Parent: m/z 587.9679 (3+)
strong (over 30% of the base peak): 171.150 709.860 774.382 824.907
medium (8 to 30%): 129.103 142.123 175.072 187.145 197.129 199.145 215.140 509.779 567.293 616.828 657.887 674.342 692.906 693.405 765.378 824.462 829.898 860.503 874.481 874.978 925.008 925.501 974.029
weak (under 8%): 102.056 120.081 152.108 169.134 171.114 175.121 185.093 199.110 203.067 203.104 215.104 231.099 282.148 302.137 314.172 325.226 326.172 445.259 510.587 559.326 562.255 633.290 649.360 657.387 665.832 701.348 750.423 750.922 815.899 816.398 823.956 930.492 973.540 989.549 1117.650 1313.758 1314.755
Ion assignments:
102.056 E immonium
175.121 y1
187.145 a2
197.129 b2-H2O
203.104 internal TE-CO
215.104 internal DV
215.140 b2
231.099 internal TE
302.137 internal TEA
326.172 b3-H2O
445.259 y7++
509.779 y8++
567.293 y9++
616.828 y10++
665.832 y11-NH3++
674.342 y11++
701.348 y12-NH3++
709.860 y12++
765.378 y13-H2O++
774.382 y13++
815.899 y14-H2O++
816.398 y14-NH3++
824.907 y14++
Candidate peptides:
  LTEADVDEAMKEVRR, 99%
Modifications: none
Error: +5.2 ppm
Matched intensity: 56%
Bond coverage: 9 of 14
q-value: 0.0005
Neutral mass: 1760.882 Da
Residues the ladder does not order: A9-R14

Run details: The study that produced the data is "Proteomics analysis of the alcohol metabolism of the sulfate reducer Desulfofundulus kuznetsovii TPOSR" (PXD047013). The sample derives from Desulfofundulus sp. TPOSR. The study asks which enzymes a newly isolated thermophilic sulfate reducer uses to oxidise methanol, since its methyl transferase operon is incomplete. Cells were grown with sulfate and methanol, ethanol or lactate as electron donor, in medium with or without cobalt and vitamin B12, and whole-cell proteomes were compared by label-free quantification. Conditions of this sample: strain: TPOSR (DSM 110707); genome: GCF_011393055.1; material: cells; time: mid-exponential phase. The enzyme used for digestion was trypsin. For these measurements the instrument was Orbitrap Exploris 480 and fragmentation was done by HCD.